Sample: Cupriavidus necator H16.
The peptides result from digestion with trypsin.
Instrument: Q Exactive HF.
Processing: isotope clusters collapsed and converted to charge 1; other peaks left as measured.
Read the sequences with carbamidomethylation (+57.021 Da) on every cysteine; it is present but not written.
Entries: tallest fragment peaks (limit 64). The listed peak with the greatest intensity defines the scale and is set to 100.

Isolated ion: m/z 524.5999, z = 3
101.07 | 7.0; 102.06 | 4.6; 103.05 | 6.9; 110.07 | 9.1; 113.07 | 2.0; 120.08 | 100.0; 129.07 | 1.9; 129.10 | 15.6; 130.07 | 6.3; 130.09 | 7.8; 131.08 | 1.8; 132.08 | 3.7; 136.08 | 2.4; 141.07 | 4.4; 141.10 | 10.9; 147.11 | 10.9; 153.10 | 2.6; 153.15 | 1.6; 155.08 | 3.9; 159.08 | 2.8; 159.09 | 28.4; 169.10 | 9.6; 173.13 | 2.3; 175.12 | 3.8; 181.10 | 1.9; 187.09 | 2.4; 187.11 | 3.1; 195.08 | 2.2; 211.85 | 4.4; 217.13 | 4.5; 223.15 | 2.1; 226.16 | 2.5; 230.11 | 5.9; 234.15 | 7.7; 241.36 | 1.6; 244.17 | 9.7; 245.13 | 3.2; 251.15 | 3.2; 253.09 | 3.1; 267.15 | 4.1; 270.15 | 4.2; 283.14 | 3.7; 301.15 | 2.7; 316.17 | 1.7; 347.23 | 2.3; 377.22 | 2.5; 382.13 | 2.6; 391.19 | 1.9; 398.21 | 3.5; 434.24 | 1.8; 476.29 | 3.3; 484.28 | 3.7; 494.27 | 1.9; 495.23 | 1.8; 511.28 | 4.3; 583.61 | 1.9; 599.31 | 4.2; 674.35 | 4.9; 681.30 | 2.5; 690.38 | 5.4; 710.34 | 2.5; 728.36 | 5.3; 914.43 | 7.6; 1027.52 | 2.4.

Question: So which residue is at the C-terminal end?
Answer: That is lysine (K).

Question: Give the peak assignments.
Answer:
y1	147.11
y2	234.15
y3	347.23
y4	484.28
y5	599.31
y6	728.36
y7	914.43
y8	1027.52
b2	245.13
b3	316.17
y1-H2O	129.10
y1-NH3	130.09
y6-H2O	710.34
a2	217.13
internal PA-CO	141.10
internal PA	169.10
internal HL-CO	223.15
internal TQ	230.11
internal HL	251.15
internal DH	253.09
internal PAT	270.15
internal ATQ-H2O	283.14
internal ATQ	301.15
internal EDH	382.13
internal PATQL	511.28
imm(Q)	101.07
imm(E)	102.06
imm(H)	110.07
imm(F)	120.08
imm(W)	159.09

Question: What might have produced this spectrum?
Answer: FPATQLWEDHLSK
Est. probability: 99%

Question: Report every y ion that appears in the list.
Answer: y1, y2, y3, y4, y5, y6, y7 and y8.

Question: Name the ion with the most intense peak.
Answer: The peak at m/z 120.08 is imm(F): the immonium ion of phenylalanine.

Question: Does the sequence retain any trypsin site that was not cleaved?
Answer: It has none.

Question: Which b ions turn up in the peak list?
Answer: b2 and b3.